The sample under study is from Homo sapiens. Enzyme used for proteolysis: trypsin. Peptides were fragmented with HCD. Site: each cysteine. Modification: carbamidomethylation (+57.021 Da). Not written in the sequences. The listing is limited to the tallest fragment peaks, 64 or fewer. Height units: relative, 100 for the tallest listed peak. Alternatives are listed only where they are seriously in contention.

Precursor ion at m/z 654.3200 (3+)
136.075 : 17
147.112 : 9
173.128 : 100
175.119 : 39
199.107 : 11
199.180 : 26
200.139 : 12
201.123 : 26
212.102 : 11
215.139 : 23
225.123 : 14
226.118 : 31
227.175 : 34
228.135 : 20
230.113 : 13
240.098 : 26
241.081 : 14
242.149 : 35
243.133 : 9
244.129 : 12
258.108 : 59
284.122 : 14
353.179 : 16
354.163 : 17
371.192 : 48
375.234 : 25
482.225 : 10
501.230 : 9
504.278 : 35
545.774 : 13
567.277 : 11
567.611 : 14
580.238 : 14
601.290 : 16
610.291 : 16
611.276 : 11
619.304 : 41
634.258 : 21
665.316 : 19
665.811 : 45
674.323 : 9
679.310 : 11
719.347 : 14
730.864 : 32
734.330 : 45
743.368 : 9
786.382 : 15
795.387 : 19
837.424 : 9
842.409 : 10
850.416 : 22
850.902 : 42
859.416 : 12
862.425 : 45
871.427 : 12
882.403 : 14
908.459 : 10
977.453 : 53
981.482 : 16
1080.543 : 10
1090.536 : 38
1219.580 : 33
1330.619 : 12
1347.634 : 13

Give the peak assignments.
  175.119 y1 +R
  375.234 y3 +SL
  504.278 y4 +E
  619.304 y5 +D
  734.330 y6 +D
  862.425 y7 +K
  977.453 y8 +D
  1090.536 y9 +L
  545.774 y9++
  1219.580 y10 +E
  610.291 y10++
  1347.634 y11 +Q
  674.323 y11++
  730.864 y12++ +I
  795.387 y13++ +E
  859.416 y14++ +Q
  244.129 b2 +(+43.01)-SI
  501.230 b4 +QE
  601.290 y5-H2O
  1330.619 y11-NH3
  665.316 y11-H2O++
  665.811 y11-NH3++
  786.382 y13-H2O++
  850.416 y14-H2O++
  850.902 y14-NH3++
  226.118 b2-H2O
  173.128 int(SL-CO)
  201.123 int(SL)
  215.139 int(EI-CO)
  225.123 int(EI-H2O)
  230.113 int(QE-CO)
  240.098 int(QE-H2O)
  242.149 int(IQ)
  243.133 int(EI)
  258.108 int(QE)
  353.179 int(IQE-H2O)
  371.192 int(IQE)

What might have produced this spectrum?
(+43.01)-SIQEIQELDKDDESLR, probability 0.99

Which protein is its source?
Rho GDP-dissociation inhibitor 1 (ARHGDIA, P52565), residues 34 to 49.

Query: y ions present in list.
y1, y3, y4, y5, y6, y7, y8, y9, y10, y11, y12, y13 and y14.